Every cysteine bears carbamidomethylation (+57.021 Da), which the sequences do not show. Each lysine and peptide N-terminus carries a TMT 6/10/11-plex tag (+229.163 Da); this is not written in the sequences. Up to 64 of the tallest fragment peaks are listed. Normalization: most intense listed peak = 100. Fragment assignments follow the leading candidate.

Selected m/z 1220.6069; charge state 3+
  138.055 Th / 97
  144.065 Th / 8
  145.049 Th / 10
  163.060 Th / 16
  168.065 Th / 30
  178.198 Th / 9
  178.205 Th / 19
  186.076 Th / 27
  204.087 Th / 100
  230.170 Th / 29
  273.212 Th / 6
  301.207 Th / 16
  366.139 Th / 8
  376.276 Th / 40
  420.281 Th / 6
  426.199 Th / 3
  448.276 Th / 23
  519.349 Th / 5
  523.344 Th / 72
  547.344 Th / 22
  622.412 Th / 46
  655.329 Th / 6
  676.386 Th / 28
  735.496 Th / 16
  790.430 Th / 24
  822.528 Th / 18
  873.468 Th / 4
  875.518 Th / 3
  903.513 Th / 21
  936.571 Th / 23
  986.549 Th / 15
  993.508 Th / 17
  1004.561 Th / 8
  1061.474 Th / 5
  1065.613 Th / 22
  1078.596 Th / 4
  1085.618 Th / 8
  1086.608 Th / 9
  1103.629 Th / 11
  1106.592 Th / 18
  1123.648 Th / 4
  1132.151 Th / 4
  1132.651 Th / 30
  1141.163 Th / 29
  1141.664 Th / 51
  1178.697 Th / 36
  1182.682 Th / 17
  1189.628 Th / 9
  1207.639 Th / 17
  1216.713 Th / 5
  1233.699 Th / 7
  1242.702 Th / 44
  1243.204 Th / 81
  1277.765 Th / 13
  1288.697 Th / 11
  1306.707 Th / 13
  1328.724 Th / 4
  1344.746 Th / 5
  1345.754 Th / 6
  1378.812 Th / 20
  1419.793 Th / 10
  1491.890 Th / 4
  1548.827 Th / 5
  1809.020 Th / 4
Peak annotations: 138.055 (ox HexNAc fragment), 144.065 (ox HexNAc fragment), 168.065 (ox HexNAc-2H2O), 186.076 (ox HexNAc-H2O), 204.087 (ox HexNAc), 230.170 (whole tag), 273.212 (a1), 301.207 (b1), 366.139 (ox HexHexNAc), 376.276 (y1), 420.281 (a2), 448.276 (b2), 519.349 (a3), 523.344 (y2), 547.344 (b3), 622.412 (y3), 676.386 (b4), 735.496 (y4), 790.430 (b5), 822.528 (y5), 875.518 (a6), 903.513 (b6), 936.571 (y6), 986.549 (b7-H2O), 1004.561 (b7), 1065.613 (y7), 1085.618 (b8-H2O), 1086.608 (b8-NH3), 1103.629 (b8), 1141.163 (Y0++), 1141.664 (Y0++ isotope), 1178.697 (y8), 1216.713 (b9), 1242.702 (Y1++), 1243.204 (Y1++ isotope), 1277.765 (y9), 1328.724 (b10-NH3), 1345.754 (b10), 1378.812 (y10), 1491.890 (y11)
Call: AFVEN(+1378.48)ITVLENSLVFK 90%
Calculated mass: 3658.7892 Da
Share of listed intensity explained: 81%
Cleavages seen: 15 of 15
Neutral mass: 3658.799 Da

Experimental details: The biological material was derived from Mus musculus. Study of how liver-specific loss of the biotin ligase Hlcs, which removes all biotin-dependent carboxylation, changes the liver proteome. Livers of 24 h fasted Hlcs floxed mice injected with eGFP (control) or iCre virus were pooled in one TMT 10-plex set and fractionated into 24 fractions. Experimental condition: run type: fraction series; material: liver; genotype: Hlcs floxed; time: 24 h fasted; tmt mix: eGFP-injected control and iCre-injected Hlcs liver knockout; fraction: 10. The digest was prepared with trypsin. Fragmentation was carried out by HCD, with Orbitrap Fusion Lumos as the instrument.